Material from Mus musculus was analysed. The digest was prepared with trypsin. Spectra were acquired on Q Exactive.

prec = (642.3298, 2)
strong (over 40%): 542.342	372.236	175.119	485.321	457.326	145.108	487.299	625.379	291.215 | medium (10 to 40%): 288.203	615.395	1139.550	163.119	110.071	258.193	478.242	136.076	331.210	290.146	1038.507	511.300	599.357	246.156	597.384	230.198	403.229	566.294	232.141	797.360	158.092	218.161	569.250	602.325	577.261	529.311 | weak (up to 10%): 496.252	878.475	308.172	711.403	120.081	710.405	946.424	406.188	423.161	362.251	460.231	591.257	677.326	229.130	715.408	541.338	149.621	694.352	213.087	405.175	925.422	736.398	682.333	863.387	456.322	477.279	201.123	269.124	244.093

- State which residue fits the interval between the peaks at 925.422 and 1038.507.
  A gap of 113.085 fits leucine or isoleucine (L/I), residue mass 113.084.

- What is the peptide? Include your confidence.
  [iTRAQ4plex]-TC[Carbamidomethyl]YLDAGLAR
Confidence: high

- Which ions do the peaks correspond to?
  136.076 imm Y
145.108 intact tag
158.092 y1-NH3
175.119 y1
218.161 a1
229.130 y2-NH3
244.093 internal DAG
246.156 b1
406.188 b2
487.299 y5
569.250 b3
602.325 y6
682.333 b4
715.408 y7
797.360 b5
878.475 y8
925.422 b7
1038.507 b8

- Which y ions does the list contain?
  y1, y5, y6, y7 and y8.

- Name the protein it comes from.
  Large ribosomal subunit protein uL18 (Rpl5, P47962), residues 143 to 152.

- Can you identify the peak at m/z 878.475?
  The peak at m/z 878.475 comes from y8, that is, the last 8 residues (YLDAGLAR), charge 1+.

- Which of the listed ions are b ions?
  b1, b2, b3, b4, b5, b7 and b8.